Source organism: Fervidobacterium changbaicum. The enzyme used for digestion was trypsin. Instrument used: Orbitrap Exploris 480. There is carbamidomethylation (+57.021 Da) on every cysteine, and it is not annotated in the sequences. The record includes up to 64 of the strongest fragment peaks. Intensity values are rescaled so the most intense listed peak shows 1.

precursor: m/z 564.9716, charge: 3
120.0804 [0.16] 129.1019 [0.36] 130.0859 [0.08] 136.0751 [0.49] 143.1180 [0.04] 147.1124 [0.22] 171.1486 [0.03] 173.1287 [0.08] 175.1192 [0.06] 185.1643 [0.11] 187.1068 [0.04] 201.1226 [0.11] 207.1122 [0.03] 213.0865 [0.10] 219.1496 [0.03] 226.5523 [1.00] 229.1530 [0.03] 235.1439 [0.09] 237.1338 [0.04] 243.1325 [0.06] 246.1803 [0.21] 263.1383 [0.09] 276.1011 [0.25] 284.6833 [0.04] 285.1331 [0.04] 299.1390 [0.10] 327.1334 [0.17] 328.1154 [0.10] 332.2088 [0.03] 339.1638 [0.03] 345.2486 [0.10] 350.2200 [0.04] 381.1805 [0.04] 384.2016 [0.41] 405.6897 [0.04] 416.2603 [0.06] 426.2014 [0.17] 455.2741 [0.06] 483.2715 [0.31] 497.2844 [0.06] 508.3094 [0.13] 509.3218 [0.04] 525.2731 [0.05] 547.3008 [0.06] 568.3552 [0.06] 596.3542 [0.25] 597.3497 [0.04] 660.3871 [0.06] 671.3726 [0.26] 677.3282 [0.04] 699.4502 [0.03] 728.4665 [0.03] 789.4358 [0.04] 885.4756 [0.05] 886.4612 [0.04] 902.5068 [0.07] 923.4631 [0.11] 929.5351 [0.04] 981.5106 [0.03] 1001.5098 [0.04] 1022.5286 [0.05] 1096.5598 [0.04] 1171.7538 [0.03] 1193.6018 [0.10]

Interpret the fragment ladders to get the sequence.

The precursor at m/z 564.9716, charge 3+, has a neutral mass of 1691.893 Da.

y ladder as read from the C-terminus, with water plus a proton (19.018) as the base:
y1 147.1124: +128.0946 = K
y2 246.1803: +99.0679 = V
y3 345.2486: +99.0683 = V
y4 508.3094: +163.0608 = Y
y5 671.3726: +163.0632 = Y
y7 885.4756: +214.1030 = a gap (could be D + V, in either order)
MH+ exceeds the last y ion by 807.42, corresponding to a gap, left open

b series, reading in from the N-terminus, initial value a proton (1.007):
b(n) 384.2016: +383.1943 = a gap, left open
b(n) 483.2715: +99.0699 = V
b(n) 596.3542: +113.0827 = L/I
b(n) 923.4631: +327.1089 = a gap, left open
b(n) 1022.5286: +99.0655 = V

From b 596.3542, y 885.4756 and the neutral mass: 212.08 = a gap (could be D + P, in either order)
From b 923.4631, y 885.4756 and the neutral mass: 115.03 = D

So far the sequence reads <383.1943>VL<212.08>DVYYVVK, with masses in place of the unread parts. I and L are not distinguished.

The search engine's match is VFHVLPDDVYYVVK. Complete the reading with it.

Gap 383.1943 -> VFH (383.196)
Gap 212.08 -> PD (212.080)
Total: 1691.892 Da calculated, 1691.893 Da from the precursor.

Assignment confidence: 99%
Fragment annotation: 120.0804 -> imm. F, 129.1019 -> y1-H2O, 130.0859 -> y1-NH3, 136.0751 -> imm. Y, 147.1124 -> y1, 173.1287 -> y3(2+), 213.0865 -> internal PD, 219.1496 -> a2, 229.1530 -> y2-NH3, 235.1439 -> internal VY-CO, 237.1338 -> internal HV, 246.1803 -> y2, 263.1383 -> internal VY, 285.1331 -> internal FH, 299.1390 -> internal YY-CO, 327.1334 -> internal YY, 328.1154 -> internal PDD, 345.2486 -> y3, 350.2200 -> internal HVL, 384.2016 -> b3, 426.2014 -> internal VYY, 455.2741 -> a4, 483.2715 -> b4, 497.2844 -> internal FHVL, 508.3094 -> y4, 525.2731 -> internal VYYV, 568.3552 -> a5, 596.3542 -> b5, 671.3726 -> y5, 885.4756 -> y7, 923.4631 -> b8, 1022.5286 -> b9, 1193.6018 -> y10-NH3